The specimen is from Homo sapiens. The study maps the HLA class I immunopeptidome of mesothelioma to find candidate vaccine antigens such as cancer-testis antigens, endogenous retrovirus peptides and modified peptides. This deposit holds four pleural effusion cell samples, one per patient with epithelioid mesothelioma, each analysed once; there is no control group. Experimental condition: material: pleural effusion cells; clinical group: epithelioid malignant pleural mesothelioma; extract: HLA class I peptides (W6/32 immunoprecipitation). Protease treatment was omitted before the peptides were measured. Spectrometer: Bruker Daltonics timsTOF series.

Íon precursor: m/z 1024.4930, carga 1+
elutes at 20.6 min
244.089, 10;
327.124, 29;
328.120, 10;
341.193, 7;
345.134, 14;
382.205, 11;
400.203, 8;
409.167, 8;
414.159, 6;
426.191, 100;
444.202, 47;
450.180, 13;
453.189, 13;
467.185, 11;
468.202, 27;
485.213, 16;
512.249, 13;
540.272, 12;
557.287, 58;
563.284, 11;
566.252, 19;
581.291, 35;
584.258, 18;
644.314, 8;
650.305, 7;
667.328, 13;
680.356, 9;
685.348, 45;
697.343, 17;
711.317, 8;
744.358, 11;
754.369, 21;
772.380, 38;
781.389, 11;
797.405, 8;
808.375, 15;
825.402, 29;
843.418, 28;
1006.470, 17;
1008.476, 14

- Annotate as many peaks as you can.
  468.202 y4
581.291 y5 +I
680.356 y6 +V
781.389 y7 +T
244.089 b2 +NE
345.134 b3 +T
444.202 b4 +V
557.287 b5 +I
685.348 b6 +Q
772.380 b7 +S
843.418 b8 +A
450.180 y4-H2O
563.284 y5-H2O
426.191 b4-H2O
540.272 b5-NH3
667.328 b6-H2O
754.369 b7-H2O
825.402 b8-H2O
1006.470 precursor-H2O

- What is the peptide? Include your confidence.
  NETVIQSAY
Probability: 0.99
Also possible: nothing close

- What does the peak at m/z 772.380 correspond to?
  m/z 772.380: b7, the first 7 residues (NETVIQS), charge 1+.